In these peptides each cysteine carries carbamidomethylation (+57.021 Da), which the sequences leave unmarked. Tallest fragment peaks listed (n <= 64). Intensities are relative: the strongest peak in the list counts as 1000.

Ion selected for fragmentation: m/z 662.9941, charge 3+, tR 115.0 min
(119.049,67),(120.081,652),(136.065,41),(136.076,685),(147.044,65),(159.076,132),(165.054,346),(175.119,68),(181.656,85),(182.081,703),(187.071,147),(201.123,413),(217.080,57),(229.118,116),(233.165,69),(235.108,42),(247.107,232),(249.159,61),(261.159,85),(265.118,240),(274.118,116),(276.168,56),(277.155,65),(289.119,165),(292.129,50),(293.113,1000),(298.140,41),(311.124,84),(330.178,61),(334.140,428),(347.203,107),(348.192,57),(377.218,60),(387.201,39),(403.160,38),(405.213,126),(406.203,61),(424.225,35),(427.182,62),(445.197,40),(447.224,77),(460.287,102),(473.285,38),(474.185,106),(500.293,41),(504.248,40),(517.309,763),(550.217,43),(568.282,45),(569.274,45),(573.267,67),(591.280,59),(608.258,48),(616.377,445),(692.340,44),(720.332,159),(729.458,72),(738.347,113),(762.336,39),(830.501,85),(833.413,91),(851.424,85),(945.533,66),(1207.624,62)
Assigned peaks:
175.119  y1 +R
276.168  y2 +T
347.203  y3 +A
460.287  y4 +I
517.309  y5 +G
616.377  y6 +V
729.458  y7 +L
830.501  y8 +T
945.533  y9 +D
1207.624  y11 +DF
229.118  b2 +DI
445.197  b4 +SE
608.258  b5 +Y
330.178  y3-NH3
298.140  b3-H2O
427.182  b4-H2O
762.336  b7-H2O
201.123  a2
159.076  int. AD-CO
187.071  int. AD
217.080  int. SE
247.107  int. YT-H2O
265.118  int. YT
293.113  int. EY
334.140  int. ADF
120.081  Imm-F
136.076  Imm-Y
Sequence: DISEYTADFDTLVGIATR
Reliability: very strong
Next best: nothing close
Molecular formula: C87H135N21O32
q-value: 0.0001
Protein match: Monoacylglycerol lipase (Rv0183, O07427)
Protein positions: 80-97
Order taken from the database: D1-I2, S3-E4, T6-A7, D8-F9

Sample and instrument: The sample originates from Mycobacterium tuberculosis H37Rv. Enzyme: trypsin. Spectra from Orbitrap Eclipse.